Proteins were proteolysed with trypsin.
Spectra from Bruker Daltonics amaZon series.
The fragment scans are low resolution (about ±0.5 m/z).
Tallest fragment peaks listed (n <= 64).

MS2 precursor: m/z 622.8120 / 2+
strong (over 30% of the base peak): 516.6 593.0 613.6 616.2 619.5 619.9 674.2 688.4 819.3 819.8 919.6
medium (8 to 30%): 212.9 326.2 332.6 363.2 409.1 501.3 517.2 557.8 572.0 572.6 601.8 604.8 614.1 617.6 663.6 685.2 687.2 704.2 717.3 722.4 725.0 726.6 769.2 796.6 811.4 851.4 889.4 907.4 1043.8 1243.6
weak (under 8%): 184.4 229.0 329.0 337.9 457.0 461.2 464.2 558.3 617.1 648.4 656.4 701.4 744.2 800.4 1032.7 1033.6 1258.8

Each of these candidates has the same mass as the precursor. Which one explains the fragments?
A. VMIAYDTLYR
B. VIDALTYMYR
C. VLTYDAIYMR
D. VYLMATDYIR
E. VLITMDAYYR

E, VLITMDAYYR. Matched fragment ions of the b and y series: 2 for A, 6 for B, 4 for C, 0 for D and 12 for E.

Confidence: 99%
Peaks accounted for:
- 337.9: y2
- 501.3: y3
- 687.2: y5
- 919.6: y7
- 516.6: y8++
- 212.9: b2
- 326.2: b3
- 558.3: b5
- 744.2: b7
- 907.4: b8
- 800.4: y6-H2O
- 409.1: b4-H2O
- 656.4: b6-NH3
- 889.4: b8-H2O
- 613.6: precursor-H2O++